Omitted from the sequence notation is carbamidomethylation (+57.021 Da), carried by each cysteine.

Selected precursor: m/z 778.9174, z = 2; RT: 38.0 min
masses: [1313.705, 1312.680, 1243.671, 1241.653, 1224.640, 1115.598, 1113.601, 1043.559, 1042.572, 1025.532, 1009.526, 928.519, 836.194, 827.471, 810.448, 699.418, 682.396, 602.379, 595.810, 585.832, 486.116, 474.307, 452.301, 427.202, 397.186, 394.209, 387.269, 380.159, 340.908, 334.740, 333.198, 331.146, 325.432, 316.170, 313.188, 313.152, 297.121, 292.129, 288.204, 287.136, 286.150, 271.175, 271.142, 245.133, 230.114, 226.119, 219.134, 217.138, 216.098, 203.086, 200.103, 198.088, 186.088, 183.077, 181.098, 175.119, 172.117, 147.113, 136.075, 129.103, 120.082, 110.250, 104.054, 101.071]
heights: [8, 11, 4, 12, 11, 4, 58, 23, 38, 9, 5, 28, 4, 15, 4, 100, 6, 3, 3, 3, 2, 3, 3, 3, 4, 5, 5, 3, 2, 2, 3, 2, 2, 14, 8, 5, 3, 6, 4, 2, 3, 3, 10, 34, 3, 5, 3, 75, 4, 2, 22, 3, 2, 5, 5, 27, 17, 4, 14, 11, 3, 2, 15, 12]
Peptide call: MLAQANTQPQSVIR
Posterior probability: 0.99
Alternative assignments: none
Mods: none; Elemental formula: C65H113N21O21S; Explained intensity: 77%; Bond coverage: 11 of 13; Observed mass: 1555.820 Da; Cleavage: one end was not made by the enzyme; Order not fixed by the main ion series: M1-L2, P9-Q10
Peak assignments: 101.071 is immonium Q; 104.054 is immonium M; 175.119 is y1+; 186.088 is AN internal; 198.088 is NT-H2O internal; 200.103 is AQ internal; 216.098 is NT internal; 217.138 is a2+; 226.119 is QP internal; 230.114 is TQ internal; 245.133 is b2+; 271.142 is AQA internal; 271.175 is y2-NH3+; 287.136 is ANT internal; 288.204 is y2+; 313.152 is PQS internal; 313.188 is LAQ internal; 316.170 is b3+; 387.269 is y3+; 427.202 is b4-NH3+; 474.307 is y4+; 682.396 is y6-NH3+; 699.418 is y6+; 810.448 is y7-NH3+; 827.471 is y7+; 928.519 is y8+; 1025.532 is y9-NH3+; 1042.572 is y9+; 1113.601 is y10+; 1224.640 is y11-NH3+; 1241.653 is y11+; 1312.680 is y12+

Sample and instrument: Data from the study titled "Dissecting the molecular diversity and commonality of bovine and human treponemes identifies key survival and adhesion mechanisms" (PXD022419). Conditions of this sample: organism: Treponema sp. T19; material: cell pellet. Protease: trypsin. Source instrument: Q Exactive.